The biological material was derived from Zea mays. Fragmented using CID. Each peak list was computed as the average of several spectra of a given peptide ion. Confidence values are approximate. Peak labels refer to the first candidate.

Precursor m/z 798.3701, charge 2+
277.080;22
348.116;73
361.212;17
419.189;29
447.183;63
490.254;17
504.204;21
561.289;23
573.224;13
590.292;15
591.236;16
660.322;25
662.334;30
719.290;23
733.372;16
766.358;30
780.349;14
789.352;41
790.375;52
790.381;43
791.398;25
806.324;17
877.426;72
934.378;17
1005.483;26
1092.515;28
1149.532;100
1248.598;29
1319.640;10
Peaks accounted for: 361.212 is y3 +SVR, 490.254 is y4 +E, 561.289 is y5 +A, 662.334 is y6 +T, 733.372 is y7 +A, 877.426 is y9 +SG, 1005.483 is y10 +Q, 1092.515 is y11 +S, 1149.532 is y12 +G, 1248.598 is y13 +V, 1319.640 is y14 +A, 660.322 is y14²⁺, 277.080 is b2 +M[Oxidation]E, 348.116 is b3 +A, 447.183 is b4 +V, 504.204 is b5 +G, 591.236 is b6 +S, 719.290 is b7 +Q, 806.324 is b8 +S, 934.378 is b10 +GA, 573.224 is b6-H2O, 419.189 is a4, 766.358 is p-CH4SO²⁺, 789.352 is p-H2O²⁺
Peptide call: M[Oxidation]EAVGSQSGATAESVR - 0.99
Modifications: oxidation on M1; Chemical formula: C62H106N20O27S; Calculated monoisotopic mass: 1594.7257 Da; Bonds covered: 12 of 15